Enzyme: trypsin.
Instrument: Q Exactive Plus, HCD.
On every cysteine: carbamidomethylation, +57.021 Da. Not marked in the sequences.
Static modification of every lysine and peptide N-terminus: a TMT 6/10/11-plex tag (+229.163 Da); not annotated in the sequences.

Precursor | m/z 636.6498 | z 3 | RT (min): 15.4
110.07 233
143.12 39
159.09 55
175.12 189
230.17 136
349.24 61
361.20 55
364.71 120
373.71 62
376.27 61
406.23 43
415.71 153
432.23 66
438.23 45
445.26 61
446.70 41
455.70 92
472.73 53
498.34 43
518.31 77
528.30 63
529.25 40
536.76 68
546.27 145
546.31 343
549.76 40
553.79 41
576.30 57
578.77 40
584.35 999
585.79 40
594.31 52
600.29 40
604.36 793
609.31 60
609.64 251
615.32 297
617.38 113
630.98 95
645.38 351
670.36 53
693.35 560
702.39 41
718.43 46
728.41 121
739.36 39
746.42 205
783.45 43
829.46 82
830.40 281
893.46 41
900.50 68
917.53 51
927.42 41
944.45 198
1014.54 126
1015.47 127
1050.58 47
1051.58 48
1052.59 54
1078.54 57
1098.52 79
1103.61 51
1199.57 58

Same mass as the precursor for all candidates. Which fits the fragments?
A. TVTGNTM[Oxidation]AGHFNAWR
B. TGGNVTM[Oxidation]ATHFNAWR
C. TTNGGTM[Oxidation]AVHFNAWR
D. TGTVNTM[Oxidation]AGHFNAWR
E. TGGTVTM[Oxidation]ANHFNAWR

E, peptide TGGTVTM[Oxidation]ANHFNAWR.

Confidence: confident
Fragment annotation: y1 at 175.12 | y2 at 361.20 | y3 at 432.23 | y4 at 546.27 | y5 at 693.35 | y6 at 830.40 | y6^2 at 415.71 | y7 at 944.45 | y7^2 at 472.73 | b3 at 445.26 | b4 at 546.31 | b5 at 645.38 | b6 at 746.42 | b7 at 893.46 | b9 at 1078.54 | y4-NH3 at 529.25 | y7-NH3 at 927.42 | y9-CH4SO at 1098.52 | y10-CH4SO at 1199.57 | b4-H2O at 528.30 | b6-H2O at 728.41 | b7-CH4SO at 829.46 | b8-CH4SO at 900.50 | b9-CH4SO at 1014.54 | a4 at 518.31 | a5 at 617.38 | a6 at 718.43 | p-CH4SO^3 at 615.32 | p-NH3^3 at 630.98 | Imm-H at 110.07 | Imm-W at 159.09 | intact tag at 230.17